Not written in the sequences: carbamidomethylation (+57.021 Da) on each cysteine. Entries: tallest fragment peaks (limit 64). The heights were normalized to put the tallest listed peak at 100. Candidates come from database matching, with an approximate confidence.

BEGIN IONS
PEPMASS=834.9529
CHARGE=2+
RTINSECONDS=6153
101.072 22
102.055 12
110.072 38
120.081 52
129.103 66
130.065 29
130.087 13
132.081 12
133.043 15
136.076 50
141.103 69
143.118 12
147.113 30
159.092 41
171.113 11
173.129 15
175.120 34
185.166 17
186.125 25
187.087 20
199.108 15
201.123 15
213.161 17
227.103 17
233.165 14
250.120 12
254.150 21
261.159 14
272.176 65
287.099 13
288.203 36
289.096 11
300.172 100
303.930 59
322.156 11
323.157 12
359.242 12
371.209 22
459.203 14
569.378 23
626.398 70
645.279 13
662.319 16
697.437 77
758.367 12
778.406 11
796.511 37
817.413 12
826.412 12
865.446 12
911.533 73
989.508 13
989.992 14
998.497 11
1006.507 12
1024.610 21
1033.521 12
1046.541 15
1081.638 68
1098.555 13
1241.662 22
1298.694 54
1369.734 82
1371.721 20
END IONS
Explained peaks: 175.120 -> y1, 288.203 -> y2, 359.242 -> y3, 569.378 -> y5, 626.398 -> y6, 697.437 -> y7, 796.511 -> y8, 911.533 -> y9, 1024.610 -> y10, 1081.638 -> y11, 1241.662 -> y12, 1298.694 -> y13, 1369.734 -> y14, 778.406 -> y15++, 300.172 -> b2, 371.209 -> b3, 645.279 -> b6, 758.367 -> b7, 272.176 -> a2, 143.118 -> int. GL-CO, 171.113 -> int. GL, 289.096 -> int. AGC, 133.043 -> Imm-C(cam), 159.092 -> Imm-W
Candidate peptides:
#1 LWAGCGLDVAGPLALR: 99%
Modifications: only the fixed ones; Chemical formula: C75H121N21O20S; Calculated monoisotopic mass: 1667.8817 Da; Explained intensity: 52%; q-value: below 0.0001; Organism: Mus musculus; Precursor neutral mass: 1667.891 Da; Order not shown by the fragments: P12-L13

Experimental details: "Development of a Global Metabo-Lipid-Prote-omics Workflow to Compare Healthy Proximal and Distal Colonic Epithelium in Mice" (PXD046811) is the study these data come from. Origin (species): Mus musculus. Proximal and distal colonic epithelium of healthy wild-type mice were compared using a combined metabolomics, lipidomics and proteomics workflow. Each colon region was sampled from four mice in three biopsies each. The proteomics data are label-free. Experimental condition: genotype: wild type; health: healthy. Proteolytic enzyme: trypsin. Spectra were acquired by HCD fragmentation; the instrument was Q Exactive HF-X.